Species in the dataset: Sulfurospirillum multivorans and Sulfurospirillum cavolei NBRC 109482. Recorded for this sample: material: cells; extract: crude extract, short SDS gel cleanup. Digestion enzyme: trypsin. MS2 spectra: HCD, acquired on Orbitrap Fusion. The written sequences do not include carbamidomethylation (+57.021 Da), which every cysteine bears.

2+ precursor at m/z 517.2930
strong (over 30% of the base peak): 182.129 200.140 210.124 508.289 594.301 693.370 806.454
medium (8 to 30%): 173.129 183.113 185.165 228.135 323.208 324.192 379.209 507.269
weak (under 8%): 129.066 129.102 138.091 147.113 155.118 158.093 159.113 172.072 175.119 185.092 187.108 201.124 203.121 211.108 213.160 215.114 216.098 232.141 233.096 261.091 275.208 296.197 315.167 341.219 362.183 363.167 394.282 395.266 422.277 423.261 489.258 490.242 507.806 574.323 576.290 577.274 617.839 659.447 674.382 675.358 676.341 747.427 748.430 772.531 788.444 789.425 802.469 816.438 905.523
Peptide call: QVIVSQFGR (prob. 99%)
Modified residues: none; Elemental formula: C46H76N14O13; Monoisotopic mass: 1032.5716 Da; Intensity explained: 80%; Backbone bonds with an ion: 8 of 8; Residues whose order the peaks leave open: none
Peaks accounted for:
806.454  y7
594.301  y5
693.370  y6
200.140  a2
508.289  parent-H2O++
210.124  b2-H2O
228.135  b2
324.192  b3-NH3
323.208  b3-H2O
507.269  y4
379.209  y3
185.165  int. VI-CO
341.219  b3
905.523  y8
213.160  int. VI
232.141  y2
175.119  y1
362.183  y3-NH3
211.108  b2-NH3
577.274  y5-NH3
422.277  b4-H2O
216.098  int. SQ
490.242  y4-NH3
187.108  int. VS
423.261  b4-NH3
675.358  y6-H2O
576.290  y5-H2O
158.093  y1-NH3
788.444  y7-H2O
676.341  y6-NH3
215.114  y2-NH3
789.425  y7-NH3
159.113  int. VS-CO
489.258  y4-H2O
363.167  int. SQF
315.167  int. VSQ